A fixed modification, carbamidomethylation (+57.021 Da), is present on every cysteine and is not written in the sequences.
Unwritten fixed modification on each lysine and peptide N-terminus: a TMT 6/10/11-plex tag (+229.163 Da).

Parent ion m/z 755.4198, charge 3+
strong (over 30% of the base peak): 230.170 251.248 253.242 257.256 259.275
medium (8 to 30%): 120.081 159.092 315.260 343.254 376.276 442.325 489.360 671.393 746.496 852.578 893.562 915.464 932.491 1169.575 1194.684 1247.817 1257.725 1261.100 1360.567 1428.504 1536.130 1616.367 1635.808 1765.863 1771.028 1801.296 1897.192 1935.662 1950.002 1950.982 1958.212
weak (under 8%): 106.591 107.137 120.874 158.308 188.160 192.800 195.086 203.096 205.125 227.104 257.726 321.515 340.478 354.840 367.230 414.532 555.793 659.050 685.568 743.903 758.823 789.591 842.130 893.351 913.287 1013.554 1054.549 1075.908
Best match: LVNDEDRNWFGSLIK
Match probability: 0.99
Lower-ranked matches: -
Theoretical neutral mass: 2263.2367 Da
Error: +0.4 ppm
Intensity explained: 25%
Backbone bonds with an ion: 8 of 14
From protein: Dynein heavy chain, axonemal (MGAL_10B021049, A0A8B6GFB5)
Protein positions: 2431-2445
Species: Mytilus galloprovincialis
Measured neutral mass: 2263.238 Da
Assigned peaks: y1 376.28 | y2 489.36 | y5 746.50 | y6 893.56 | b1 343.25 | b2 442.33 | b4 671.39 | b6 915.46 | a1 315.26 | imm. F 120.08 | imm. W 159.09 | intact tag 230.17

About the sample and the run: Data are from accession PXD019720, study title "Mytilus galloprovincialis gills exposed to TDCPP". The sample under study is from Mytilus galloprovincialis. Sample conditions: run type: fraction series; material: gills; mixed conditions: control, solvent control (acetone) and TDCPP 10 µg/L at 7 and 28 days; extract: high pH reversed-phase peptide fraction; fraction: fraction 6. Digested with trypsin. Recorded on LTQ Orbitrap Elite.